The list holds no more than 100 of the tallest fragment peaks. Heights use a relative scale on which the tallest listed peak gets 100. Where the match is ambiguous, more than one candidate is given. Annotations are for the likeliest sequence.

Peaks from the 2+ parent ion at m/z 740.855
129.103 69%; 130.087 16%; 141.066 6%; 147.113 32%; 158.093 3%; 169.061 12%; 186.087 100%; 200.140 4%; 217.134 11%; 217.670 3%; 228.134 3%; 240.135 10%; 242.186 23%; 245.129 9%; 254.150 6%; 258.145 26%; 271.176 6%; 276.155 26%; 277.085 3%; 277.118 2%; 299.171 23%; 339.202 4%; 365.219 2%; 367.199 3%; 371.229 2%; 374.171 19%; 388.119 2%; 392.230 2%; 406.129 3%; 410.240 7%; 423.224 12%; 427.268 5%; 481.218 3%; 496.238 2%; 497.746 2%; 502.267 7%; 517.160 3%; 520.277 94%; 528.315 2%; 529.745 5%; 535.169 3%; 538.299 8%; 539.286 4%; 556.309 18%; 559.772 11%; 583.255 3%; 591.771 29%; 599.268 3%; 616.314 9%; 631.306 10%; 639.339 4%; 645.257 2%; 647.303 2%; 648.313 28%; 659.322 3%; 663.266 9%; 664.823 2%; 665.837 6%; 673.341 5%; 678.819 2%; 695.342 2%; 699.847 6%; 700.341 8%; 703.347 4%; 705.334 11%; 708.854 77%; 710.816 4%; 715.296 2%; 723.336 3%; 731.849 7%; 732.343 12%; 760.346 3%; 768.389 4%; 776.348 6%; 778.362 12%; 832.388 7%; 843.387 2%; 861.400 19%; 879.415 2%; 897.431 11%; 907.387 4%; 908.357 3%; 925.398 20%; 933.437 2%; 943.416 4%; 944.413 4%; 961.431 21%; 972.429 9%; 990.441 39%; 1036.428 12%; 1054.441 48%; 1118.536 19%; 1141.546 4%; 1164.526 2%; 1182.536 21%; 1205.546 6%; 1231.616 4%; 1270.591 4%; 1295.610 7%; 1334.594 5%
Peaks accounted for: 186.087 [b_2], 520.277 [y_4], 708.854 [p-CH4SO²⁺], 129.103 [y_1-H2O], 1054.441 [y_8], 990.441 [y_8-CH4SO], 147.113 [y_1], 591.771 [y_9²⁺], 648.313 [y_10²⁺], 258.145 [y_2-H2O], 276.155 [y_2], 299.171 [b_3], 242.186 [LK internal], 1182.536 [y_9], 961.431 [b_8], 925.398 [y_7], 861.400 [y_7-CH4SO], 1118.536 [y_9-CH4SO], 374.171 [EPF internal], 556.309 [b_5], 130.087 [y_1-NH3], 1036.428 [y_8-H2O], 423.224 [y_3], 732.343 [p-NH3²⁺], 778.362 [y_6], 169.061 [b_2-NH3], 559.772 [y_9-CH4SO²⁺], 897.431 [b_8-CH4SO], 705.334 [y_11²⁺], 217.134 [PF-CO internal], 631.306 [y_5-H2O], 245.129 [PF internal], 616.314 [y_10-CH4SO²⁺], 538.299 [b_5-H2O], 832.388 [b_7], 410.240 [b_4-NH3], 731.849 [p-H2O²⁺], 502.267 [y_4-H2O], 1295.610 [y_10], 271.176 [a_3], 1205.546 [b_10], 1334.594 [b_11], 427.268 [b_4], 529.745 [b_9²⁺], 539.286 [b_5-NH3], 1231.616 [y_10-CH4SO], 703.347 [b_6], 944.413 [b_8-H2O iso1], 1141.546 [b_10-CH4SO], 943.416 [b_8-H2O], 1270.591 [b_11-CH4SO], 200.140 [NL-CO internal], 907.387 [y_7-H2O], 768.389 [b_7-CH4SO], 760.346 [y_6-H2O], 406.129 [EM[Oxidation]E internal], 158.093 [a_2], 535.169 [EM[Oxidation]EE internal], 481.218 [b_8²⁺], 583.255 [y_9-NH3²⁺], 277.085 [EM[Oxidation] internal], 228.134 [NL internal], 528.315 [a_5], 277.118 [FE internal], 371.229 [LKE internal], 388.119 [EM[Oxidation]E-H2O internal], 933.437 [a_8], 1164.526 [y_9-H2O]
Suggested sequence: ANLKEM[Oxidation]EEPFEK [99%]
Elemental formula: C64H101N15O23S | Monoisotopic mass: 1479.6915 Da | From protein: Adenylosuccinate lyase (ADSL, P30566) | Taxon: Homo sapiens | Precursor neutral mass: 1479.695 Da | Peptide ends: one end was not made by the enzyme | Stretches of unproven order: none

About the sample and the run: The sample comes from Homo sapiens. Digestion: trypsin. The mass spectrometer used was Q Exactive, with HCD as the fragmentation method.